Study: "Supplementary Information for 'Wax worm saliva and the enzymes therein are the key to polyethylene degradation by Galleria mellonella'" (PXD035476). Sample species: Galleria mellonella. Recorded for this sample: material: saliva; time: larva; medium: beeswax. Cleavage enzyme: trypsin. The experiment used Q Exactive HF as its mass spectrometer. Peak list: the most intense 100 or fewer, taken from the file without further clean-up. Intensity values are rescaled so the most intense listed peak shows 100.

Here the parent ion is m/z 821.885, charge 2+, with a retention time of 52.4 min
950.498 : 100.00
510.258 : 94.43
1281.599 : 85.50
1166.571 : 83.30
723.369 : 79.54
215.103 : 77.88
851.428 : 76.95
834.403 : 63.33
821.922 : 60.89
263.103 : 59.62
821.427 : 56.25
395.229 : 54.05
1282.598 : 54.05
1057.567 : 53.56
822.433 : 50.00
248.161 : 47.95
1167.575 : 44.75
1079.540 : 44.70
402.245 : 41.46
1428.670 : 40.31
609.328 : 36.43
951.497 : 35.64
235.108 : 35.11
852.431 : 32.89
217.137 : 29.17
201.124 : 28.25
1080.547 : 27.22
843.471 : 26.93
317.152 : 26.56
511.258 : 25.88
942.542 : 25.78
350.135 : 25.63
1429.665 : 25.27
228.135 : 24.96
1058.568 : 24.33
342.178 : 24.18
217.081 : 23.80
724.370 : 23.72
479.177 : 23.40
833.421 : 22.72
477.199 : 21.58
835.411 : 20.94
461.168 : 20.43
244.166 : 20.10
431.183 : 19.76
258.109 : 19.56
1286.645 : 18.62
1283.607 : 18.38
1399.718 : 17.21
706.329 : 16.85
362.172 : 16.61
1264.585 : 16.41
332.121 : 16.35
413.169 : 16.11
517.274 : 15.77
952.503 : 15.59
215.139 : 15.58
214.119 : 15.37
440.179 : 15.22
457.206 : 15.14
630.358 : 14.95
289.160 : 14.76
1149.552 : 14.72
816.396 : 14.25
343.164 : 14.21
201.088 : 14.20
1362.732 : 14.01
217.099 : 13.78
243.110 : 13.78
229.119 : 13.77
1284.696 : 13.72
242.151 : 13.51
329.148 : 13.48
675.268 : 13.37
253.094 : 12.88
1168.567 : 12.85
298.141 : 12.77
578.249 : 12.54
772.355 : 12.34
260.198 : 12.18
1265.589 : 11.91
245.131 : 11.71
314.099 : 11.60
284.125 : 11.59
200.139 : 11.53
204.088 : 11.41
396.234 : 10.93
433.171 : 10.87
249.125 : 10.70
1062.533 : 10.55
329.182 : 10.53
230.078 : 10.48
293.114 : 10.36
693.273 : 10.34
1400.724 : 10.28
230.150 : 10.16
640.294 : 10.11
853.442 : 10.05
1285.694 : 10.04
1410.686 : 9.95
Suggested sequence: N[Deamidated]VFDSEVQNVDFTK
Certainty: probable, 95%
Formula: C72H107N17O27; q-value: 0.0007; Residues whose order the peaks leave open: N1-V2, T13-K14
Interpreted peaks: internal-VQ-28 200.14; internal-EV-28 201.12; internal-NV 214.12; b_2 215.10; internal-SE 217.08; internal-VQ 228.14; internal-EV 229.12; y_2-18 230.15; internal-FD-28 235.11; internal-QN 243.11; y_2 248.16; internal-FT 249.13; internal-FD 263.10; internal-NVD 329.15; internal-VQN 342.18; internal-FDS 350.14; b_3 362.17; y_3 395.23; y_3 isotope 396.23; internal-QNVD 457.21; b_4 477.20; internal-FDSE 479.18; y_4 510.26; y_4 isotope 511.26; y_5 609.33; b_6-18 675.27; b_6 693.27; y_6 723.37; y_6 isotope 724.37; y_7-18 833.42; y_7-17 834.40; y_7-17 isotope 835.41; y_7 851.43; y_7 isotope 852.43; y_7 2nd isotope 853.44; y_8 950.50; y_8 isotope 951.50; y_8 2nd isotope 952.50; y_9 1079.54; y_9 isotope 1080.55; y_10-17 1149.55; y_10 1166.57; y_10 isotope 1167.58; y_11 1281.60; y_11 isotope 1282.60; y_11 2nd isotope 1283.61; y_12 1428.67; y_12 isotope 1429.67